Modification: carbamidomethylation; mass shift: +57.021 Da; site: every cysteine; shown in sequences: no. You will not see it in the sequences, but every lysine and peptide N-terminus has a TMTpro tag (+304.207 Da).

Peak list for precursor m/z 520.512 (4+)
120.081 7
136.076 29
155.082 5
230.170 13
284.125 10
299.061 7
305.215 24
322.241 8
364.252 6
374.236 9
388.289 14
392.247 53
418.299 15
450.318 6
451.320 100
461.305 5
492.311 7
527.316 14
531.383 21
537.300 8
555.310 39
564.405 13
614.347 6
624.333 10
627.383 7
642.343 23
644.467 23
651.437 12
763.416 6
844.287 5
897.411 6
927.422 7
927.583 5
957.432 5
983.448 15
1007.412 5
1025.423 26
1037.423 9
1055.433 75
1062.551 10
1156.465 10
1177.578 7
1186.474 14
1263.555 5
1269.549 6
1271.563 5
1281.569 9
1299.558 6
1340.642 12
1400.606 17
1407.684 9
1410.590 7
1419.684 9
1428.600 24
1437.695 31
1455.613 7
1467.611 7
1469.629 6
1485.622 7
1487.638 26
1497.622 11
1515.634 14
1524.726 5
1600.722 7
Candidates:
- SYSPYDMLESIK with a calcium ion in place of two protons (+37.947 Da) (unlocalised), highly likely
Protein: Annexin A2 (Anxa2, P07356) | Location: 234-245 | Observed mass: 2078.019 Da
Fragment annotation:
136.076,immonium Y
305.215,whole tag
364.252,a1
392.247,b1
451.320,y1
527.316,a2
537.300,b2-18
555.310,b2
564.405,y2
614.347,a3
624.333,b3-18
642.343,b3
651.437,y3
1037.423,b6-18
1055.433,b6
1177.578,y7
1186.474,b7
1271.563,a8
1299.558,b8
1340.642,y8
1400.606,a9
1410.590,b9-18
1419.684,y9-18
1428.600,b9
1437.695,y9
1487.638,a10
1497.622,b10-18
1515.634,b10
1524.726,y10

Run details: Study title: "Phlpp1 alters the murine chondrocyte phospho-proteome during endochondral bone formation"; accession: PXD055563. The sample originates from Mus musculus. The sample was digested using trypsin. The instrument used was Orbitrap Fusion Lumos.